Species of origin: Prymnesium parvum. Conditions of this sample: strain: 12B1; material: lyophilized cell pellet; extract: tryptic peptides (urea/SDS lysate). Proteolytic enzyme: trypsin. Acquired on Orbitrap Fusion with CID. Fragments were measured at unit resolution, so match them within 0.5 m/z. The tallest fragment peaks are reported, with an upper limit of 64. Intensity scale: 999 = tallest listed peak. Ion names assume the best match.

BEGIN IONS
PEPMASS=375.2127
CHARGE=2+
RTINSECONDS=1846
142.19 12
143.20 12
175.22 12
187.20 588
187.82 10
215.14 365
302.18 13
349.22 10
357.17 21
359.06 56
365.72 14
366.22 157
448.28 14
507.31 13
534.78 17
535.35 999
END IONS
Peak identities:
y3 +MAK: 349.22
y5 +SV: 535.35
b2 +TI: 215.14
a2: 187.20
precursor-18^2: 366.22
Leading candidate: TISVMAK
P(correct): 0.95
Chemical formula: C32H60N8O10S
Calculated monoisotopic mass: 748.4153 Da
Precursor mass error: -5.9 ppm
Explained intensity: 92%
Bond coverage: 2 of 6
Protein match: Adenosylhomocysteinase (AB1Y20_002064, A0AB34J6W0)
Residues: 82-88
Order taken from the database: T1-I2, S3-V4, M5-K7